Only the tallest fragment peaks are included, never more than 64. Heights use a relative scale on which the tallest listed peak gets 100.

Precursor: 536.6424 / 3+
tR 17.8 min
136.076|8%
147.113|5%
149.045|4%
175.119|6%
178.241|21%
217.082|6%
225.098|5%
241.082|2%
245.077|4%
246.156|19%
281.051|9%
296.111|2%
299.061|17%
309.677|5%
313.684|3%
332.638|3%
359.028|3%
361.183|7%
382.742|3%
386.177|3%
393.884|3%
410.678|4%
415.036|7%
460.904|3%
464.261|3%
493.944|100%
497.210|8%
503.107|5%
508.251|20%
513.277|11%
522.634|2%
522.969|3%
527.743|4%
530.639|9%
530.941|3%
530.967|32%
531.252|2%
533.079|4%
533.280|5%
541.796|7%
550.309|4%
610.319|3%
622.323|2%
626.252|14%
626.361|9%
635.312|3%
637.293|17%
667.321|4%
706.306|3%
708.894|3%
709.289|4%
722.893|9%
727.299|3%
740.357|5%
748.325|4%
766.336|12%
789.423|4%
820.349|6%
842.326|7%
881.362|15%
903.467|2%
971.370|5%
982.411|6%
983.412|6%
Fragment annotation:
- y1+ +K, 147.11
- y7++, 382.74
- b5++, 309.68
- b9++, 550.31
- b9-NH3++, 541.80
- b13-NH3++, 722.89
- precursor-H2O+++, 530.64
- precursor-NH3+++, 530.97
Possible identities:
1. [Gln->pyro-Glu]-QPRPRPEVRPPPAK	90%
Mods: cyclisation to pyroglutamate on the N-terminus | Chemical formula: C72H118N24O18 | Error: -0.1 ppm | Explained intensity: 14% | Protein: Myelin-associated oligodendrocyte basic protein (MOBP, Q13875) | Protein positions: 136-149 | Protein's organism: Homo sapiens | Measured neutral mass: 1606.905 Da
Likely also present: M[Oxidation]KETAENYLGHTAK/3 at m/z 536.93, with y5+ 513.28, y6+ 626.36, b6+ 706.31, y7+ 789.42, b7+ 820.35, y8+ 903.47, b8+ 983.41

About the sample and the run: Sample organism: Homo sapiens. Conditions of this sample: material: post mortem brain cortex. Cleaved with trypsin. The mass spectrometer used was Orbitrap Fusion Lumos, with HCD as the fragmentation method.